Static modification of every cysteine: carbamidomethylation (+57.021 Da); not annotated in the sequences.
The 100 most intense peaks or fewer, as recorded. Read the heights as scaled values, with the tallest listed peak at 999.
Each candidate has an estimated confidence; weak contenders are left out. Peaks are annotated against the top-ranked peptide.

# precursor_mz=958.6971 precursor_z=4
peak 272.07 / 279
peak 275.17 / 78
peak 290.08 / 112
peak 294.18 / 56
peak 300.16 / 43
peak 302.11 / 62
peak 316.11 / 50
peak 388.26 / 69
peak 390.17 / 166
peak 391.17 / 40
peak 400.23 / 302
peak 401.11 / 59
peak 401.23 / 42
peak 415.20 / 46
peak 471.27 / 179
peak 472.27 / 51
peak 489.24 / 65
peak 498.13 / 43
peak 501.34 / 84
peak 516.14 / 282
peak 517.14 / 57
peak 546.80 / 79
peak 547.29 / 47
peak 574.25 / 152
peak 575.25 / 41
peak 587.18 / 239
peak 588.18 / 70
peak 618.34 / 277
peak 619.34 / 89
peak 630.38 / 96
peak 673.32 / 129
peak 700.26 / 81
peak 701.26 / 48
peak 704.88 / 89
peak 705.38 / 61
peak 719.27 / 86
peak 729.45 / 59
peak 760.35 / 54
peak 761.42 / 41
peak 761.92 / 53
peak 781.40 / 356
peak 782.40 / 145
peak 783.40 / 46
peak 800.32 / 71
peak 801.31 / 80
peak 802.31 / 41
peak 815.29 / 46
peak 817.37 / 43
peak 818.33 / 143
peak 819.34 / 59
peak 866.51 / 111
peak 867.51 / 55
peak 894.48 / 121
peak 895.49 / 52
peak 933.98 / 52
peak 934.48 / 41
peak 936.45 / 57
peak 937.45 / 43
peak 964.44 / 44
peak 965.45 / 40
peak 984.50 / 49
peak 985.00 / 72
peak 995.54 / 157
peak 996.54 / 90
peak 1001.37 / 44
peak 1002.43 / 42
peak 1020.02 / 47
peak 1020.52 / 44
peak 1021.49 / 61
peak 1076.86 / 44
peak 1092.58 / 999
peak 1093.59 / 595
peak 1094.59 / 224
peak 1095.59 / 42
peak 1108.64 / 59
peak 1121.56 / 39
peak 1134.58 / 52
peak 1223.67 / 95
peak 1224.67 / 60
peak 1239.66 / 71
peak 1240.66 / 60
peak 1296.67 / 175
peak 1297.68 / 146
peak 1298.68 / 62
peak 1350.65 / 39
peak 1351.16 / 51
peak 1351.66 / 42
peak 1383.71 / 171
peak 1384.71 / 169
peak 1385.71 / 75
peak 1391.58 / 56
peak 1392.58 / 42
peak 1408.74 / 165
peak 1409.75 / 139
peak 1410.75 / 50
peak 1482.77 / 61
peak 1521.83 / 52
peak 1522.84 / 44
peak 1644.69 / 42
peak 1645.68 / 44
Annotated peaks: 275.17 (y2), 388.26 (y3), 501.34 (y4), 630.38 (y5), 729.45 (y6), 866.51 (y7), 1108.64 (y9), 1223.67 (y10), 1408.74 (y12), 704.88 (y12^2), 1521.83 (y13), 761.42 (y13^2), 933.98 (y16^2), 984.50 (y17^2), 1020.02 (y18^2), 1350.65 (y24^2), 290.08 (b2), 272.07 (b2-H2O), 401.11 (b3-H2O), 516.14 (b4-H2O), 587.18 (b5-H2O), 700.26 (b6-H2O), 815.29 (b7-H2O), 1001.37 (b8-H2O), 1644.69 (b14-H2O), 300.16 (internal-DAL), 316.11 (internal-EDA), 517.14 (b4-H2O M+1), 588.18 (b5-H2O M+1), 701.26 (b6-H2O M+1), 705.38 (y12^2 M+1), 761.92 (y13^2 M+1), 867.51 (y7 M+1), 934.48 (y16^2 M+1), 985.00 (y17^2 M+1), 1020.52 (y18^2 M+1), 1224.67 (y10 M+1), 1351.16 (y24^2 M+1), 1351.66 (y24^2 M+2), 1409.75 (y12 M+1), 1410.75 (y12 M+2), 1522.84 (y13 M+1), 1645.68 (b14-H2O M+1)
Assignment: ECEDALDWISDKEAMATSEELGQDLEHVELLQK
Probability: 0.99
Also possible: none close
Modified residues: only the fixed ones; Elemental formula: C162H255N41O62S2; Bonds covered: 15 of 32; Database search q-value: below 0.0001; From protein: Spectrin alpha chain, non-erythrocytic 1 (sptan1, A0A8C4ER16); Taxon: Dicentrarchus labrax; Order not fixed by the main ion series: E1-C2, E3-I9, S10-M15, S18-E20, G22-Q23, L25-E26, Q32-K33

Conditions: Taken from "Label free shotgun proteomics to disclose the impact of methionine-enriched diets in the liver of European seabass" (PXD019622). The sample comes from Dicentrarchus labrax. European seabass juveniles were fed plant-based diets with four dietary methionine levels (0.77%, 1%, 1.36% and 1.66% w/w; 1% is the reference diet) for 85 days in triplicate tanks. Liver proteomes of three fish per tank (nine per diet) were compared by label-free shotgun proteomics to assess the hepatic response to methionine supplementation. The protease used was trypsin. Instrument for these spectra: Q Exactive.